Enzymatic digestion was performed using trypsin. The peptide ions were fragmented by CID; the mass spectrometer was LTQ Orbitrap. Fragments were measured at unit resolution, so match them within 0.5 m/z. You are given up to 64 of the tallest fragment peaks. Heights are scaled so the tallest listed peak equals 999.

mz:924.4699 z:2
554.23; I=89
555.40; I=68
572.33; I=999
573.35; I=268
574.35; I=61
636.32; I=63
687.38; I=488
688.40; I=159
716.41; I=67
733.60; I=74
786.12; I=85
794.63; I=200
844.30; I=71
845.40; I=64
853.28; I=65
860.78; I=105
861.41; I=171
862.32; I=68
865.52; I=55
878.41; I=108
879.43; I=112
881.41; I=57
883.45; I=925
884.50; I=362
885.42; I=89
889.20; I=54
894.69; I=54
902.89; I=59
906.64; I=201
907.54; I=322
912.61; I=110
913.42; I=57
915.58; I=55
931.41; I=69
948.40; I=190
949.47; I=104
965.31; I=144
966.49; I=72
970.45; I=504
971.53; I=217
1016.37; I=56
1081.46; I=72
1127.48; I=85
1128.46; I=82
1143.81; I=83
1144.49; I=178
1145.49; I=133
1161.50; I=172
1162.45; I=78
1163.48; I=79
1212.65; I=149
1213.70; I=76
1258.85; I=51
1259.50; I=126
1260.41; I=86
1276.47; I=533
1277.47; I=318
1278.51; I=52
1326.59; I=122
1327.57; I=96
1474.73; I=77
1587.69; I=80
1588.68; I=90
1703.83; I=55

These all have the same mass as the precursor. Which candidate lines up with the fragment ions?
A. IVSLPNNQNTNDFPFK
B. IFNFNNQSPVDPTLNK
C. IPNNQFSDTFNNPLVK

B - IFNFNNQSPVDPTLNK. Matched b and y ions: 2 for A, 15 for B and 1 for C.

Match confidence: 0.99
Peak identities: 572.33 is y(5) | 883.45 is y(8) | 1276.47 is b(11) | 970.45 is y(9) | 687.38 is y(6) | 884.50 is y(8) iso1 | 1277.47 is b(11) iso1 | 573.35 is y(5) iso1 | 971.53 is y(9) iso1 | 794.63 is y(14)²⁺ | 948.40 is b(8)-NH3 | 1144.49 is b(10)-NH3 | 1161.50 is b(10) | 861.41 is b(7)-NH3 | 688.40 is y(6) iso1 | 1212.65 is y(11) | 965.31 is b(8) | 1145.49 is b(10)-NH3 iso1 | 1259.50 is b(11)-NH3 | 1326.59 is y(12) | 878.41 is b(7) | 949.47 is b(8)-NH3 iso1 | 1327.57 is y(12) iso1 | 554.23 is y(5)-H2O | 1260.41 is b(11)-NH3 iso1 | 1162.45 is b(10) iso1 | 1474.73 is b(13) | 1213.70 is y(11) iso1 | 966.49 is b(8) iso1 | 1081.46 is y(10)-NH3 | 862.32 is b(7)-NH3 iso1 | 636.32 is b(5) | 915.58 is p-H2O²⁺ | 865.52 is y(8)-H2O